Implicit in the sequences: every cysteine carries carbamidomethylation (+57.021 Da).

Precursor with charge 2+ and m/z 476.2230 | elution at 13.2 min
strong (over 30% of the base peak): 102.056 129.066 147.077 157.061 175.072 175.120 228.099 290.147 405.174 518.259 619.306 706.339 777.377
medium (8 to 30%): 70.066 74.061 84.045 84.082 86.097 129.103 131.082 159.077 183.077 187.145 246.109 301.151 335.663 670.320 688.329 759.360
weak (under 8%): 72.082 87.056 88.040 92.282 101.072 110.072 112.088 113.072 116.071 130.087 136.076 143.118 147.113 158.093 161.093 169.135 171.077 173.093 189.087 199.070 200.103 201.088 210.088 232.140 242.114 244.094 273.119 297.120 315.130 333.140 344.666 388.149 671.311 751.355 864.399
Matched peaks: 175.120 = y1, 290.147 = y2, 405.174 = y3, 518.259 = y4, 619.306 = y5, 706.339 = y6, 777.377 = y7, 175.072 = b2, 246.109 = b3, 333.140 = b4, 158.093 = y1-NH3, 273.119 = y2-NH3, 388.149 = y3-NH3, 301.151 = y5-H2O++, 688.329 = y6-H2O, 344.666 = y6-H2O++, 759.360 = y7-H2O, 157.061 = b2-H2O, 228.099 = b3-H2O, 315.130 = b4-H2O, 147.077 = a2, 131.082 = internal SA-CO, 159.077 = internal SA, 161.093 = internal ST-CO, 171.077 = internal ST-H2O, 189.087 = internal ST, 74.061 = immonium T, 86.097 = immonium L/I, 88.040 = immonium D, 112.088 = immonium R-NH3
Proposed peptides:
#1 SSASTLDDR | 0.99
Molecular formula: C36H62N12O18
Theoretical neutral mass: 950.4305 Da
Error: +1.0 ppm
Cleavages seen: 7 of 8
Species: Gibberella zeae
Measured neutral mass: 950.431 Da
Order taken from the database: none

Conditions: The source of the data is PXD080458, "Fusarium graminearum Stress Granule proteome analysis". The biological material was derived from Fusarium graminearum. Experimental condition: extract: stress granule-enriched fraction. Proteins were proteolysed with trypsin. Acquired on Q Exactive.